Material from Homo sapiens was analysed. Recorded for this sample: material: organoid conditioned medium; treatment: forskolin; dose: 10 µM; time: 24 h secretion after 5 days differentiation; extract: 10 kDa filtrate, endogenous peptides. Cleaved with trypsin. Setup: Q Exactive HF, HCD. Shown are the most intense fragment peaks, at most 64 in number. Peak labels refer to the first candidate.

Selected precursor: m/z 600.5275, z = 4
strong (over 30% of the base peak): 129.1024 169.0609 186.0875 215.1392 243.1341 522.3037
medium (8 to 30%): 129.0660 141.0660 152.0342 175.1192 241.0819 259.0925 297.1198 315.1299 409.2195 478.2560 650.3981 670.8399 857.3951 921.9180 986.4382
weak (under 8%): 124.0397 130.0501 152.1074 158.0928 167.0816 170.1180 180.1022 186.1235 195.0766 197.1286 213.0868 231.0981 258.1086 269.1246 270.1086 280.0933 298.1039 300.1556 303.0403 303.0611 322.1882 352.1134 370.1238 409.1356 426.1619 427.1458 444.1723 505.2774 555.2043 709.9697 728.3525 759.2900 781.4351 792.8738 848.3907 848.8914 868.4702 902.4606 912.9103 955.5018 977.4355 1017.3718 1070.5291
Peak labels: y1-NH3 158.09 | y1 175.12 | int(GQ) 186.09 | a2 215.14 | int(EE-CO) 231.10 | int(EE-H2O) 241.08 | b2 243.13 | int(QE) 258.11 | int(EE) 259.09 | int(EGQ-H2O) 297.12 | b3 300.16 | int(EGQ) 315.13 | y2 322.19 | y3 409.22 | int(EGQE) 444.17 | y8^2+ 478.26 | y4-NH3 505.28 | y4 522.30 | y5 650.40 | y11^2+ 670.84 | y12^2+ 728.35 | y6 781.44 | y13^2+ 792.87 | y14-H2O^2+ 848.39 | y14-H2O^2+ M+1 848.89 | y14^2+ 857.40 | y7 868.47 | y15-H2O^2+ 912.91 | y15^2+ 921.92 | y8 955.50 | y16-H2O^2+ 977.44 | y16^2+ 986.44 | y9 1070.53
Candidate: LEGQEEEEDNRDSSMKLSFR
Est. probability: 0.99
Mods: none
Share of listed intensity explained: 70%
Bond coverage: 17 of 19
Protein: Chromogranin-A (CHGA, P10645)
Taxon: Homo sapiens
Measured neutral mass: 2398.081 Da